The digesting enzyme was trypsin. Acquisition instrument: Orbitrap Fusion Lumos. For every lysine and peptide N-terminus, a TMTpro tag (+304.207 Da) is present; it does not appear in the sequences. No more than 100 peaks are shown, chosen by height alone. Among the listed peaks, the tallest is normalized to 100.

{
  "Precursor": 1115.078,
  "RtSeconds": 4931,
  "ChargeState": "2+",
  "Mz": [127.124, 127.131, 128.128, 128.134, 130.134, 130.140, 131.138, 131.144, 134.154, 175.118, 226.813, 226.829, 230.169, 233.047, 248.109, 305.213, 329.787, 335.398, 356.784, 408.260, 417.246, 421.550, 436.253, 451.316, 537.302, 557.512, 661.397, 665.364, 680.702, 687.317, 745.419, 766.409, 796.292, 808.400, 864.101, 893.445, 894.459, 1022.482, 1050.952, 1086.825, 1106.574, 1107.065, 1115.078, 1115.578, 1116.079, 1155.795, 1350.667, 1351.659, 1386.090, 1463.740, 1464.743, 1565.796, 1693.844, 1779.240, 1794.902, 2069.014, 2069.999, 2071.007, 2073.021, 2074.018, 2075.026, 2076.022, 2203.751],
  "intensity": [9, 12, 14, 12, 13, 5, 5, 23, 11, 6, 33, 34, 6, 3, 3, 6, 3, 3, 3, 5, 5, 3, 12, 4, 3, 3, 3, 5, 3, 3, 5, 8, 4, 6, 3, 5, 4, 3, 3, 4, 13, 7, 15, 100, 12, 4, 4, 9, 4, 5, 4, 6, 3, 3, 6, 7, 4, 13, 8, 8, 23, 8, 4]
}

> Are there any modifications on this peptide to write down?
No, nothing to report.

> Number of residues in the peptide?
Residues: 17.

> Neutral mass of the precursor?
The value is 2228.141 Da, the product of (m/z − 1.00728) and 2.

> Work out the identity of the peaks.
175.118 y1 +R, 417.246 y3 +IE, 893.445 y8, 1022.482 y9 +E, 1350.667 y12 +SQL, 1463.740 y13 +L, 436.253 b1 +M, 537.302 b2 +T, 665.364 b3 +Q, 766.409 b4 +T, 1794.902 b14-18, 408.260 a1, 1106.574 precursor-17^2, 1115.078 precursor^2, 305.213 whole tag, 127.124 reporter, 127.131 reporter, 128.128 reporter, 128.134 reporter, 130.134 reporter, 130.140 reporter, 131.138 reporter, 131.144 reporter, 134.154 reporter, 1464.743 y13 M+1

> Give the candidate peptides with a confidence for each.
MTQTLSQLENSGAFIER
Conf.: 99%

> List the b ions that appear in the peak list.
b1, b2, b3 and b4.

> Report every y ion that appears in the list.
y1, y3, y8, y9, y12 and y13.

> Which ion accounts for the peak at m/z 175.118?
Ion: y1. m/z: 175.118. Corresponds to the last residue (R), charge 1+.